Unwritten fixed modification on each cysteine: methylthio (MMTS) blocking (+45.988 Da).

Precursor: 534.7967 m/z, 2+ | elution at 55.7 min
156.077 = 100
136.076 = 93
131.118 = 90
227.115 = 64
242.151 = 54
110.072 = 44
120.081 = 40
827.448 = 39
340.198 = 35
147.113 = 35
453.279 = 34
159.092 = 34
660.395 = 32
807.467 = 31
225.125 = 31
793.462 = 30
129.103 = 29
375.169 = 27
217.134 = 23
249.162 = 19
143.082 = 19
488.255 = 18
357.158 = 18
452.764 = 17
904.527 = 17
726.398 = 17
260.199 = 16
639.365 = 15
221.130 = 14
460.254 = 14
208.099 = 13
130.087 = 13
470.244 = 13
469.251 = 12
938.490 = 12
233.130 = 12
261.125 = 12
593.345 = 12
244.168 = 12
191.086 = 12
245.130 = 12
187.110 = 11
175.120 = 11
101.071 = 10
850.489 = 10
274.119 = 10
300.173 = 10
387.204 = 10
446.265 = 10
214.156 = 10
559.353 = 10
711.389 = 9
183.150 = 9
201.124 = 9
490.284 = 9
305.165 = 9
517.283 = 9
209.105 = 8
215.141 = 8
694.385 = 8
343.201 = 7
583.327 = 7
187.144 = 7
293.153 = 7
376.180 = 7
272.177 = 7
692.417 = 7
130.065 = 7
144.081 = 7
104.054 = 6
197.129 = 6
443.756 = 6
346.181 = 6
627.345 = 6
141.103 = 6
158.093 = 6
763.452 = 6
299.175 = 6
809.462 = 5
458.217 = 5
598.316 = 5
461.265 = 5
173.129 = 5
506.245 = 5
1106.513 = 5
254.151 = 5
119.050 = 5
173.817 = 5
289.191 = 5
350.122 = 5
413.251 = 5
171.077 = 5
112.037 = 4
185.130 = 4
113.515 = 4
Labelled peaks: 101.071 is imm Q, 110.072 is imm H, 156.077 is y1, 159.092 is imm W, 209.105 is y2-H2O, 214.156 is a2, 225.125 is b2-NH3, 227.115 is y2, 242.151 is b2, 340.198 is y3, 343.201 is b3, 357.158 is int TSW-H2O, 375.169 is int TSW, 387.204 is int SWL, 453.279 is y4, 469.251 is y8-H2O^2, 488.255 is int TSWL, 639.365 is y5, 711.389 is b6-H2O, 726.398 is y6, 827.448 is y7, 938.490 is y8-NH3
Sequence: LQTSWLLAH [near certain]
Modifications: none
Molecular formula: C50H77N13O13
Monoisotopic mass: 1067.5764 Da
Organism: Saccharomyces cerevisiae
Neutral mass: 1067.579 Da
Cleavage: one end was not made by the enzyme
Order taken from the database: L1-Q2

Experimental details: This one is from Saccharomyces cerevisiae. Sample details: material: mitochondria; method: Orbitrap Exploris 480, DDA positive mode. The protein sample was treated with trypsin for digestion.